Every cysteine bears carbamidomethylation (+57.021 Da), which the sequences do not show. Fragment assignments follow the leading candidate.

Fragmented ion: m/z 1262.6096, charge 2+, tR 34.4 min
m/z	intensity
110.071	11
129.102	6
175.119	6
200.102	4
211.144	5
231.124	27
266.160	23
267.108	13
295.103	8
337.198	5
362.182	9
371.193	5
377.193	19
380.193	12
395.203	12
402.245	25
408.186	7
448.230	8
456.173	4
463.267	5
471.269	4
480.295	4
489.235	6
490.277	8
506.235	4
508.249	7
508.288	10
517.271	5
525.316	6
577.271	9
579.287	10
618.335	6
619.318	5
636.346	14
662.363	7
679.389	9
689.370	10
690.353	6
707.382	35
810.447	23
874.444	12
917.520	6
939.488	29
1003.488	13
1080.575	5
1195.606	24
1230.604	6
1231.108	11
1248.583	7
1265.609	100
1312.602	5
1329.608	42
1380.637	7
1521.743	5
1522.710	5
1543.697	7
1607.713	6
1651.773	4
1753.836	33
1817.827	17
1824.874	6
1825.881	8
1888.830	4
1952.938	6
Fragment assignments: y11-CH4SO at 1265.61; y11 at 1329.61; b6 at 707.38; y15-CH4SO at 1753.84; y8-CH4SO at 939.49; y3 at 402.25; b10 at 1195.61; b2 at 266.16; y7-CH4SO at 810.45; b3-H2O at 377.19; y15 at 1817.83; b5 at 636.35; y8 at 1003.49; internal HE at 267.11; y7 at 874.44; b3 at 395.20; internal HEI at 380.19; prec-CH4SO++ isotope at 1231.11; immonium H at 110.07; b6-H2O at 689.37; b4 at 508.29; a6 at 679.39; internal HEI-H2O at 362.18; b4-H2O at 490.28; y16-CH4SO isotope at 1825.88; internal HEIQ at 508.25; y13-CH4SO at 1543.70; y12-CH4SO at 1380.64; internal PIYD at 489.24; b8 at 917.52; prec-CH4SO++ at 1230.60; y13 at 1607.71; b5-H2O at 618.34; b6-NH3 at 690.35; y1 at 175.12; y17-CH4SO at 1952.94; y16-CH4SO at 1824.87; b9 at 1080.58; y4 at 517.27; internal EIQ at 371.19; b13 at 1521.74; internal PI at 211.14; b5-NH3 at 619.32; internal PNDE at 456.17; a4 at 480.30; internal QA at 200.10
Possible identities:
* KHEIQAPIYDPNDEPLM[+15.9949]DNIR (very strong)
Mods: oxidation on M17
Mass error: -0.7 ppm
Explained intensity: 83%
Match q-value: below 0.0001
Order not fixed by the main ion series: K1-H2, P7-I8, P11-D13, P15-M17, N19-I20

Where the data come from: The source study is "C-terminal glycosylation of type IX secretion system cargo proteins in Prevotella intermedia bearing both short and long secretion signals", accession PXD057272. Sampled organism(s): Prevotella intermedia ATCC 25611 = DSM 20706. The sample: strain: ATCC 25611; medium: brain-heart infusion and tryptic soy broth with hemin, vitamin K and cysteine; time: 24 h growth. The peptides come from proteins digested with trypsin. Instrument = Orbitrap Fusion Lumos.